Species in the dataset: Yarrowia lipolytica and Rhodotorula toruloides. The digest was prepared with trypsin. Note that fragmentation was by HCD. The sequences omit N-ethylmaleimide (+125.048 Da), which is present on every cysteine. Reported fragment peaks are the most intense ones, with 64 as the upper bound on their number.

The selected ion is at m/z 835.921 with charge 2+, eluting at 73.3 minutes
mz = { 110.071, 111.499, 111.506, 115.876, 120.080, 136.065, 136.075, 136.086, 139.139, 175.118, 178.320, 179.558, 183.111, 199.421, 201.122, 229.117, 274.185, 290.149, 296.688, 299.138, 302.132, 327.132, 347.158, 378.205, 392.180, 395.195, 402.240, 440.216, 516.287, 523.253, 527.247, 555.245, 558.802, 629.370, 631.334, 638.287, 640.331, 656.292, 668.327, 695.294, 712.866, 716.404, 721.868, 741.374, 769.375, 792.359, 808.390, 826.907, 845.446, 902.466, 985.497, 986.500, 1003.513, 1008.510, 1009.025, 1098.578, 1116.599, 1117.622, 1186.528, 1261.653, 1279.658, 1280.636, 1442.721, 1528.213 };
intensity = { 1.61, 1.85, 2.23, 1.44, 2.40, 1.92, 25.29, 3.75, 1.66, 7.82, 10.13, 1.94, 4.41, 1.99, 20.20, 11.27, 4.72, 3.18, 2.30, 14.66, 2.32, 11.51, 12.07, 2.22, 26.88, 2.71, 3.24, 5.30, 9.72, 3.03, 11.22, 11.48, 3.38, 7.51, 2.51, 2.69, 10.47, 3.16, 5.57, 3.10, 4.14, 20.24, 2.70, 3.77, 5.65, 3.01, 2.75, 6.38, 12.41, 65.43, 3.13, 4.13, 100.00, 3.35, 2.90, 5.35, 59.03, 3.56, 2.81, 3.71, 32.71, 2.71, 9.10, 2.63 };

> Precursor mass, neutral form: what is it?
Take the m/z, subtract 1.00728, multiply what remains by 2, and you get 1669.827 Da.

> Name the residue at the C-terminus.
Arginine (R)

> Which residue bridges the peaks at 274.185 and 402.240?
Gap of 128.055 observed, consistent with residue mass 128.059 for glutamine (Q).

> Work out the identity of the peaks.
{"immonium Y": 136.075, "y1": 175.118, "a2": 201.122, "b2": 229.117, "y2": 274.185, "int. YY-CO": 299.138, "int. YY": 327.132, "b3": 392.180, "y3": 402.240, "int. IYY": 440.216, "y4": 516.287, "a4": 527.247, "b4": 555.245, "y10++": 558.802, "y5": 629.370, "y11-H2O++": 631.334, "y11++": 640.331, "b5": 668.327, "y12-H2O++": 712.866, "y6": 716.404, "y12++": 721.868, "a6": 741.374, "b6": 769.375, "b7-H2O": 808.390, "parent-H2O++": 826.907, "y7": 845.446, "y8": 902.466, "y9-H2O": 985.497, "y9": 1003.513, "y10-H2O": 1098.578, "y10": 1116.599, "y11-H2O": 1261.653, "y11": 1279.658, "y12": 1442.721}

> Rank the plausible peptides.
  N[Deamidated]IYYLTGESLNQVR, 0.99